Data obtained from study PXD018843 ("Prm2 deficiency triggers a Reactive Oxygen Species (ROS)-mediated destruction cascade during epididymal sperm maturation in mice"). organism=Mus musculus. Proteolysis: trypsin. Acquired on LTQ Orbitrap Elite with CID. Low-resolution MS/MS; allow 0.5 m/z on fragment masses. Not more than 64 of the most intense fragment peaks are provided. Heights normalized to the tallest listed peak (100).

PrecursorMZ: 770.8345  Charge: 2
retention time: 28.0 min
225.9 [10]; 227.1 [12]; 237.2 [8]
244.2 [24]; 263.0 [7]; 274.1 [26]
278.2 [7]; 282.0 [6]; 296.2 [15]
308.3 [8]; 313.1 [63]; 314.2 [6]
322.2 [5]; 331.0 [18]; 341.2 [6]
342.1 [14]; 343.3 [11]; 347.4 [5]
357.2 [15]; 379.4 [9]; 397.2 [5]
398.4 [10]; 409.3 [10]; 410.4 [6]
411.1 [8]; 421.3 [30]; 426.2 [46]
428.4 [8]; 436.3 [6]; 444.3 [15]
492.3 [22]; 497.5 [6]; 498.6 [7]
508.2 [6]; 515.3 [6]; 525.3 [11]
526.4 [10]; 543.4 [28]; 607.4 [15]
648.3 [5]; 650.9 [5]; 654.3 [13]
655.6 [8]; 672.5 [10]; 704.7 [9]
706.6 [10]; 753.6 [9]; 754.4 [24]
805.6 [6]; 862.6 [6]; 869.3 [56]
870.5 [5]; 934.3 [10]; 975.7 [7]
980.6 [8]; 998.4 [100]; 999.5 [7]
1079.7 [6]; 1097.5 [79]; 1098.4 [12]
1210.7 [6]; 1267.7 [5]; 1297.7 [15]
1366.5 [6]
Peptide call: DQSLVEDM(ox)DAM(ox)VR
Match probability: 0.99
Competing matches: nothing close
Mods: oxidation on M8 and oxidation on M11 | Molecular formula: C60H101N17O26S2 | Theoretical neutral mass: 1539.6545 Da | Backbone bonds with an ion: 11 of 12 | Protein: Putative phospholipase B-like 2 (Plbd2, Q3TCN2) | Protein positions: 470-482 | Organism: Mus musculus | Measured neutral mass: 1539.654 Da | Order not shown by the fragments: D1-Q2
Annotation:
- 274.1: y2
- 421.3: y3
- 492.3: y4
- 607.4: y5
- 754.4: y6
- 869.3: y7
- 998.4: y8
- 1097.5: y9
- 1210.7: y10
- 1297.7: y11
- 244.2: b2
- 331.0: b3
- 444.3: b4
- 543.4: b5
- 672.5: b6
- 934.3: b8
- 1267.7: b11
- 1366.5: b12
- 1079.7: y9-H2O
- 225.9: b2-H2O
- 227.1: b2-NH3
- 313.1: b3-H2O
- 426.2: b4-H2O
- 525.3: b5-H2O
- 654.3: b6-H2O
- 515.3: a5
- 870.5: y7+i
- 999.5: y8+i
- 1098.4: y9+i